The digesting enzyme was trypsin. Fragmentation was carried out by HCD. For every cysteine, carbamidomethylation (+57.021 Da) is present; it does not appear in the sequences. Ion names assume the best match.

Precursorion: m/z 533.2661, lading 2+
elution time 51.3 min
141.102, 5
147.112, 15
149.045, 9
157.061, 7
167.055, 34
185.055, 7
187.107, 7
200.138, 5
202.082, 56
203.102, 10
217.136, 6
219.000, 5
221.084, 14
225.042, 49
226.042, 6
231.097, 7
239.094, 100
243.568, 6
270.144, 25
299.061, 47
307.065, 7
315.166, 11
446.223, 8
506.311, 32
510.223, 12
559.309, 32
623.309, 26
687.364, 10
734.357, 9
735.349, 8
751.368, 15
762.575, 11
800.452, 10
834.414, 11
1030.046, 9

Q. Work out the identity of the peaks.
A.
| m/z | ion |
|---|---|
| 147.112 | y1 |
| 185.055 | b2-NH3 |
| 202.082 | b2 |
| 315.166 | b3 |
| 446.223 | y4-CH4SO |
| 510.223 | y4 |
| 559.309 | y5-CH4SO |
| 623.309 | y5 |
| 687.364 | y6-CH4SO |
| 751.368 | y6 |
| 800.452 | y7-CH4SO |

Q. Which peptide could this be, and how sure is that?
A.
  SNLQLDM[Oxidation]TK (secure)

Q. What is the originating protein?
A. Type II secretion system protein GspE (AZI85_12685, A0A150WBC5, Bdellovibrio bacteriovorus), residues 290 to 298 (other genes whose proteins hold it: 3).

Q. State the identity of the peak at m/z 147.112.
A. You are looking at y1 at m/z 147.112, which corresponds to the last residue (K), charge 1+.

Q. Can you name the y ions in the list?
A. y1, y4, y5 and y6.